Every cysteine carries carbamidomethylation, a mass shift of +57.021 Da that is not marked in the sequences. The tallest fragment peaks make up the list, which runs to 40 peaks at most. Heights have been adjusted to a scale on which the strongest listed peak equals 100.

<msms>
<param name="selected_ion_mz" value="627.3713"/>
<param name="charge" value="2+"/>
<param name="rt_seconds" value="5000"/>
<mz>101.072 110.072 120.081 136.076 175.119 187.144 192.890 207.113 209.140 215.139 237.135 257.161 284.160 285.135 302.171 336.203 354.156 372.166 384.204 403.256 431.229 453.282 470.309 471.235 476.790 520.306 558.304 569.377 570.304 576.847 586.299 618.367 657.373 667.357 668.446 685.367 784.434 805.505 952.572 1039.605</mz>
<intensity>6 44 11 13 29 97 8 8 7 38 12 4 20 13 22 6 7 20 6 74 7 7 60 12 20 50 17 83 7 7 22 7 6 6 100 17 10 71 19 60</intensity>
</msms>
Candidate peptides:
- TISFHVVPVVR	99%
Explained intensity: 96%; Protein: Protein mab-21-like 4 (MAB21L4, Q08AI8); Organism: Homo sapiens
Ion assignments: 668.446 y6+ | 187.144 a2+ | 569.377 y5+ | 403.256 y7++ | 805.505 y7+ | 470.309 y4+ | 1039.605 y9+ | 520.306 y9++ | 110.072 imm(H) | 215.139 b2+ | 175.119 y1+ | 302.171 b3+ | 586.299 b5+ | 476.790 y8++ | 284.160 b3-H2O+ | 372.166 internal SFH | 952.572 y8+ | 685.367 b6+ | 558.304 a5+ | 285.135 internal FH | 471.235 internal SFHV | 237.135 internal HV | 120.081 imm(F) | 784.434 b7+ | 576.847 y10++ | 354.156 internal SFH-H2O | 431.229 b4-H2O+ | 209.140 internal HV-CO | 453.282 y4-NH3+ | 618.367 parent-H2O++ | 384.204 internal FHV | 657.373 a6+ | 336.203 internal HVV | 667.357 b6-H2O+ | 257.161 y2-NH3+

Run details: The origin of the sample is Homo sapiens. Conditions of this sample: material: saliva; clinical group: healthy; fraction: 1. Enzymatic digestion was performed using trypsin. MS2 fragmentation method: HCD.